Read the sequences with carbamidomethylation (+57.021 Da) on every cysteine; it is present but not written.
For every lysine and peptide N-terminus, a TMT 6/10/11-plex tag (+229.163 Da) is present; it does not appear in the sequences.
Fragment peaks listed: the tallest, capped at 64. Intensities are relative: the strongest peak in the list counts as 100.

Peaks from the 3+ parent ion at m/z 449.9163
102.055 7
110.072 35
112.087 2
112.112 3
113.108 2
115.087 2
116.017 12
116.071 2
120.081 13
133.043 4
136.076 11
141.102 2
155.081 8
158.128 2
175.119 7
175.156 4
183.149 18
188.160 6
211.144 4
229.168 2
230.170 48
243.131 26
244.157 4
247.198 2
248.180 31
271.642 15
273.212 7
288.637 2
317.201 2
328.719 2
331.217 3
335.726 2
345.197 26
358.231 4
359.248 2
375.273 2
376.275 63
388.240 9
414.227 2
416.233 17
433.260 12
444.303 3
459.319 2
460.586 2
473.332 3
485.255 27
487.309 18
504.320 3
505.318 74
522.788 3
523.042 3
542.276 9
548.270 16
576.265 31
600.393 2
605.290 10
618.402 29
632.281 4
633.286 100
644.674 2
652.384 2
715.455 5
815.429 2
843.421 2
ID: DACGPLEK (99%)
Modified residues: only the fixed ones
Molecular formula: C52[13C]8H100N12[15N]2O18S
Theoretical neutral mass: 1346.7270 Da
Share of listed intensity explained: 68%
Backbone bonds with an ion: 7 of 7
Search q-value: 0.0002
Neutral mass: 1346.727 Da
Order not fixed by the main ion series: none
Peak annotations: b4 633.286; y2 505.318; y1 376.275; intact tag 230.170; b3 576.265; y3 618.402; internal-LE 243.131; b1 345.197; internal-PL-CO 183.149; y2-H2O 487.309; b2 416.233; a3 548.270; a4 605.290; a2 388.240; internal-GP 155.081; imm(E) 102.055; y4 715.455; y4 2+ 358.231; imm(C(cam)) 133.043; internal-PL 211.144; y2-H2O 2+ 244.157; a6 815.429; y3-H2O 600.393; a1 317.201; y1-NH3 359.248; b6 843.421

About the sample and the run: The sample comes from Bos taurus. Recorded for this sample: material: serum. The protease here was trypsin. These spectra were measured on Q Exactive.